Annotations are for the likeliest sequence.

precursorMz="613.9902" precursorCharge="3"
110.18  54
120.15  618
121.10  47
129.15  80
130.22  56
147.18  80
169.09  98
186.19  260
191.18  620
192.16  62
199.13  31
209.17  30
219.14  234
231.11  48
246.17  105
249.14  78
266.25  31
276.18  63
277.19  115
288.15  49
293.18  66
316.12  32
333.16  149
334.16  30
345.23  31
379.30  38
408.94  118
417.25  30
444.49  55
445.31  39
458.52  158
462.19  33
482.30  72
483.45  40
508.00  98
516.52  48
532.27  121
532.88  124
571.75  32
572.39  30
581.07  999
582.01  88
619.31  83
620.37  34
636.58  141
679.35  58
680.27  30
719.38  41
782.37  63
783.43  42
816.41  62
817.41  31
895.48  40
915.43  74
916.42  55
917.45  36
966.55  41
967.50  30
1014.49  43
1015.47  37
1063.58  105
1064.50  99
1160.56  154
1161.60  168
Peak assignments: 581.07 is y10++, 191.18 is a2, 120.15 is F immonium, 219.14 is b2, 1160.56 is y10, 636.58 is y11-H2O++, 532.27 is y9++, 1063.58 is y9, 246.17 is y2, 619.31 is y5, 147.18 is y1, 129.15 is y1-H2O, 482.30 is y4, 782.37 is y6, 276.18 is b3, 966.55 is y8, 895.48 is y7, 620.37 is y5 isotope, 345.23 is y3, 967.50 is y8 isotope
Shortlist:
* AFGQFEPPALYHHVVK - almost certain, 99%
PTMs: none
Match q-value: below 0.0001
Precursor neutral mass: 1838.949 Da

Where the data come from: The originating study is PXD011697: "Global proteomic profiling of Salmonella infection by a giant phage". The sample was taken from Salmonella phage SPN3US. Recorded for this sample: material: cells; medium: M9CA medium with glucose. Cleaved with trypsin. Instrument for these spectra: Orbitrap Fusion Lumos. Fragments were measured at unit resolution, so match them within 0.5 m/z.